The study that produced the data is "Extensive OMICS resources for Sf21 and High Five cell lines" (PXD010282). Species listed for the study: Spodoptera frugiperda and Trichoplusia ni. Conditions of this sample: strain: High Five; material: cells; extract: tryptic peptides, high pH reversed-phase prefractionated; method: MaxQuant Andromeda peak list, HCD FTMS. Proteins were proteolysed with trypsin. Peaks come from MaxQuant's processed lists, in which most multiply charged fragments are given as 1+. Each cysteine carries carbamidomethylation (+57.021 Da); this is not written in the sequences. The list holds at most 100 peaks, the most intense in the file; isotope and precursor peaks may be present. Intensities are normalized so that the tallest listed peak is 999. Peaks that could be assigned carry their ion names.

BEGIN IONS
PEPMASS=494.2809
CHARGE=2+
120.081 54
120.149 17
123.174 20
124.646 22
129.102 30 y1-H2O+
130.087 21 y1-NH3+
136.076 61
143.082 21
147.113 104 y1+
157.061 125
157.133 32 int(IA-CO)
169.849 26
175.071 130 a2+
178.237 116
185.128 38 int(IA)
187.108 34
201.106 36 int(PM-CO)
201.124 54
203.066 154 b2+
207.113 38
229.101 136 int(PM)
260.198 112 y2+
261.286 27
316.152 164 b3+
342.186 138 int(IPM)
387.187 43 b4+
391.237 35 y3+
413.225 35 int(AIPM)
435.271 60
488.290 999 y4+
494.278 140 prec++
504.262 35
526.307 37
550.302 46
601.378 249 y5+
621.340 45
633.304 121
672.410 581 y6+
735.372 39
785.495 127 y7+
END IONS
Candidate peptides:
1. SDIAIPMLK [99%]
Chemical formula: C44H78N10O13S; Bond coverage: 7 of 8; Order not fixed by the main ion series: S1-D2